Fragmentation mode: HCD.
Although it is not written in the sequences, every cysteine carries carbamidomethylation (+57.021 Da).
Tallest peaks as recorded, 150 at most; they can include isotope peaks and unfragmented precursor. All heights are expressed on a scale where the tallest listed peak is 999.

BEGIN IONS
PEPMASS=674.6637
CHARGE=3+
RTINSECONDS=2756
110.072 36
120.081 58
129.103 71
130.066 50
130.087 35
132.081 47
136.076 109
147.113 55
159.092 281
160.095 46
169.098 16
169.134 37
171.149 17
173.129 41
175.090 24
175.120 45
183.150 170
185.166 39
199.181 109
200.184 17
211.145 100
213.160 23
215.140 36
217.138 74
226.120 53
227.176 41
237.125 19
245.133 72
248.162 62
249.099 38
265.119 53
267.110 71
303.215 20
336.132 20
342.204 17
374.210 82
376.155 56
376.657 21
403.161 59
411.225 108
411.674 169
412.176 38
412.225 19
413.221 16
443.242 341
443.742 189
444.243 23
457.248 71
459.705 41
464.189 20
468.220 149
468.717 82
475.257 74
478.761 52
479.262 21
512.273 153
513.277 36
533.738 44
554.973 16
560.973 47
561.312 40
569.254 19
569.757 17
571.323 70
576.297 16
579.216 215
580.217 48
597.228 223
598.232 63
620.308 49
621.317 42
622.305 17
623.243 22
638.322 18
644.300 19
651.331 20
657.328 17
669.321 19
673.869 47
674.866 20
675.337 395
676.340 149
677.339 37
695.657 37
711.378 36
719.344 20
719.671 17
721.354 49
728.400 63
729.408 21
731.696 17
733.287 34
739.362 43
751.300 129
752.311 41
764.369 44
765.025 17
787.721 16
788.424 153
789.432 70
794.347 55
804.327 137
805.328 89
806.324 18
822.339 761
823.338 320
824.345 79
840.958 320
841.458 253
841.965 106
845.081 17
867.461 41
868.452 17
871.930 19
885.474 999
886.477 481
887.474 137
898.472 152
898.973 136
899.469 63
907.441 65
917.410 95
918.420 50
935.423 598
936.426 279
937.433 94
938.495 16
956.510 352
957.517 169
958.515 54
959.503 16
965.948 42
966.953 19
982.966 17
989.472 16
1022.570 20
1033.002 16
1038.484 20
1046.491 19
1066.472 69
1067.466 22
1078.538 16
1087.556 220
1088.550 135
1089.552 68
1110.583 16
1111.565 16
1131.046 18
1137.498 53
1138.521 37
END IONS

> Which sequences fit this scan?
EHSQDPGALMAPIYTYTK
Match probability: 0.99

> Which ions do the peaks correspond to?
m/z 147.113: y1
m/z 248.162: y2
m/z 411.225: y3
m/z 512.273: y4
m/z 788.424: y6
m/z 885.474: y7
m/z 443.242: y7^2+
m/z 956.510: y8
m/z 478.761: y8^2+
m/z 1087.556: y9
m/z 267.110: b2
m/z 597.228: b5
m/z 751.300: b7
m/z 376.155: b7^2+
m/z 822.339: b8
m/z 411.674: b8^2+
m/z 935.423: b9
m/z 468.220: b9^2+
m/z 1066.472: b10
m/z 533.738: b10^2+
m/z 1137.498: b11
m/z 569.254: b11^2+
m/z 129.103: y1-H2O
m/z 130.087: y1-NH3
m/z 657.328: y5-H2O
m/z 867.461: y7-H2O
m/z 868.452: y7-NH3
m/z 938.495: y8-H2O
m/z 249.099: b2-H2O
m/z 336.132: b3-H2O
m/z 464.189: b4-H2O
m/z 579.216: b5-H2O
m/z 733.287: b7-H2O
m/z 804.327: b8-H2O
m/z 403.161: b8-NH3^2+
m/z 917.410: b9-H2O
m/z 459.705: b9-NH3^2+
m/z 794.347: a8
m/z 169.098: AP internal
m/z 183.150: PI-CO internal
m/z 211.145: PI internal
m/z 217.138: LM-CO internal
m/z 226.120: PGA internal
m/z 237.125: YT-CO internal
m/z 245.133: LM internal
m/z 265.119: YT internal
m/z 374.210: PIY internal
m/z 413.221: LMAP internal
m/z 475.257: PIYT internal
m/z 638.322: PIYTY internal
m/z 110.072: immonium H
m/z 136.076: immonium Y
m/z 376.657: b7^2+ isotope
m/z 412.176: b8^2+ isotope
m/z 412.225: y3 isotope
m/z 443.742: y7^2+ isotope
m/z 444.243: y7^2+ 2nd isotope
m/z 468.717: b9^2+ isotope
m/z 479.262: y8^2+ isotope
m/z 513.277: y4 isotope
m/z 569.757: b11^2+ isotope
m/z 580.217: b5-H2O isotope
m/z 598.232: b5 isotope
m/z 789.432: y6 isotope
m/z 805.328: b8-H2O isotope
m/z 823.338: b8 isotope
m/z 824.345: b8 2nd isotope
m/z 886.477: y7 isotope
m/z 887.474: y7 2nd isotope
m/z 918.420: b9-H2O isotope
m/z 936.426: b9 isotope
m/z 937.433: b9 2nd isotope
m/z 957.517: y8 isotope
m/z 958.515: y8 2nd isotope
m/z 1067.466: b10 isotope
m/z 1088.550: y9 isotope
m/z 1089.552: y9 2nd isotope

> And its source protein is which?
72 kDa type IV collagenase (MMP2, P08253), residues 412 to 429.

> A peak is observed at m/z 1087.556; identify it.
The identity of the m/z 1087.556 peak is y9: the last 9 residues (MAPIYTYTK), charge 1+.